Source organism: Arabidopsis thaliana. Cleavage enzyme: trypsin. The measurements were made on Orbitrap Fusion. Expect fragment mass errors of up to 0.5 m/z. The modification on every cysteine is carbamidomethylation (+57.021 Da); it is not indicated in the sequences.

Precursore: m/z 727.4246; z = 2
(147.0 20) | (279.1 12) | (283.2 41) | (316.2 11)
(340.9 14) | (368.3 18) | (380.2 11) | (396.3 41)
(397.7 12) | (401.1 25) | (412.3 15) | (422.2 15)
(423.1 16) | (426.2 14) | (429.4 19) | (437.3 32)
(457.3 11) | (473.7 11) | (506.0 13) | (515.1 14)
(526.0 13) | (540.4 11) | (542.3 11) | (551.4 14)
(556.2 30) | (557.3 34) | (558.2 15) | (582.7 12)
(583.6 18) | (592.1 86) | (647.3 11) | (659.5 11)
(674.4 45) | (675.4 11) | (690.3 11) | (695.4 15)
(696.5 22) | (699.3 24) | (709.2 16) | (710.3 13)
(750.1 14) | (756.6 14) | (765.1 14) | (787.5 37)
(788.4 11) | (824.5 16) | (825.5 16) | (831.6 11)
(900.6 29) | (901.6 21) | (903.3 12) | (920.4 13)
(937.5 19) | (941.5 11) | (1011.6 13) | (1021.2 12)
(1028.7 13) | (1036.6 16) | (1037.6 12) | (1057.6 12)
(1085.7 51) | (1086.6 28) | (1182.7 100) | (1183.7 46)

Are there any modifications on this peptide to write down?
None to report.

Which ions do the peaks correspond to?
- 1182.7: y10+
- 592.1: y10++
- 1085.7: y9+
- 1183.7: y10+ isotope
- 674.4: y5+
- 787.5: y6+
- 900.6: y7+
- 1086.6: y9+ isotope
- 901.6: y7+ isotope
- 147.0: y1+
- 426.2: b5+
- 515.1: y8++
- 1028.7: y8+
- 1011.6: y8-NH3+
- 788.4: y6+ isotope
- 675.4: y5+ isotope

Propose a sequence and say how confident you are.
ATVPGQLIWEIVK
Match confidence: 99%